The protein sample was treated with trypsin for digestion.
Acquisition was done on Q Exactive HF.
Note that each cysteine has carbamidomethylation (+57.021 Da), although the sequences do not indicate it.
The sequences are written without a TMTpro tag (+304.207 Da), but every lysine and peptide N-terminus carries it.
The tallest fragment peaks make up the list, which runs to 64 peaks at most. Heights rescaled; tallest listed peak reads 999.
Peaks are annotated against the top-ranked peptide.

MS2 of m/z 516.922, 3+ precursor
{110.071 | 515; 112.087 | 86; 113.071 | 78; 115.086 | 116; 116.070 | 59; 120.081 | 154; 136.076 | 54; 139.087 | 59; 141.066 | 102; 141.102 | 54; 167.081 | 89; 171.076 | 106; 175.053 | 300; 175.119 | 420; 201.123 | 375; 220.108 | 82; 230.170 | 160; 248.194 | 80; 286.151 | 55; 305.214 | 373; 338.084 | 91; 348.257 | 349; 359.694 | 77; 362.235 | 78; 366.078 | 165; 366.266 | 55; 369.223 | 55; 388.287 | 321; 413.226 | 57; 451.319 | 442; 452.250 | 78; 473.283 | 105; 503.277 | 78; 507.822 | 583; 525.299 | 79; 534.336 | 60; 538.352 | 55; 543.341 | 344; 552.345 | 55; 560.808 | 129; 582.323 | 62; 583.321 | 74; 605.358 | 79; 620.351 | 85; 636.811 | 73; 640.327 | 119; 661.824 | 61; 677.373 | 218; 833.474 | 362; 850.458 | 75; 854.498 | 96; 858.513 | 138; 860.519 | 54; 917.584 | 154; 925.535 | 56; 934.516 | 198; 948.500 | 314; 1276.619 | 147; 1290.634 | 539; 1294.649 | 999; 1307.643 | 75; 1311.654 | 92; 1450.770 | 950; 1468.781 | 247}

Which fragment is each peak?
y1 (175.12); y4 (473.28); y5 (620.35); y6 (677.37); y7 (833.47); y8 (948.50); y2-NH3 (286.15); b2-H3PO4 (503.28); imm(R-NH3) (112.09); imm(F) (120.08); whole tag (305.21)

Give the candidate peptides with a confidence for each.
S(ph)EDRGFGLQR
Confidence in the match: very strong, 99%

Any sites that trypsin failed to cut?
Missed sites: 1, after R4.

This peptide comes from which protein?
Junctophilin (Jph3, D3ZWH2), residues 645 to 654.

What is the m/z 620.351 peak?
The ion at m/z 620.351 is y5, corresponding to the last 5 residues (FGLQR), charge 1+.

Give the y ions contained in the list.
y1, y4, y5, y6, y7 and y8.